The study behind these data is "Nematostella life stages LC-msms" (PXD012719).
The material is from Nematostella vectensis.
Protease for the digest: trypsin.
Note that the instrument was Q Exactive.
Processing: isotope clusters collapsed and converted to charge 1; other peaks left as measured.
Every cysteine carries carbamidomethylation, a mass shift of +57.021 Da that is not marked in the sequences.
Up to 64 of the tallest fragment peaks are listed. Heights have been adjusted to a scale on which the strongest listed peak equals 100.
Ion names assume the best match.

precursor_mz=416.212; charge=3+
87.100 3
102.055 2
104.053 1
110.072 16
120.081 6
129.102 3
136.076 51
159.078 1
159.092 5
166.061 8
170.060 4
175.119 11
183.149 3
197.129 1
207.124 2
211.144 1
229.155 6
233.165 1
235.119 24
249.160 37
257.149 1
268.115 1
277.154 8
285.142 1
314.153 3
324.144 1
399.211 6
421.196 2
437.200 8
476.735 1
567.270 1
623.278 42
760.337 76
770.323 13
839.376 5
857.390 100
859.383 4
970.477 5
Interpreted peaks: 175.119 -> y1, 437.200 -> y3, 623.278 -> y4, 760.337 -> y5, 857.390 -> y6, 970.477 -> y7, 567.270 -> y8 2+, 277.154 -> b2, 249.160 -> a2, 183.149 -> int(LP-CO), 207.124 -> int(PH-CO), 211.144 -> int(LP), 235.119 -> int(PH), 324.144 -> int(HW), 421.196 -> int(PHW), 104.053 -> imm. M, 110.072 -> imm. H, 136.076 -> imm. Y, 159.092 -> imm. W
Best match: IYLPHWMMR - 0.99
Elemental formula: C59H87N15O11S2
Monoisotopic mass: 1245.6151 Da
Explained intensity: 85%
Bonds covered: 7 of 8
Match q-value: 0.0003
Precursor neutral mass: 1245.614 Da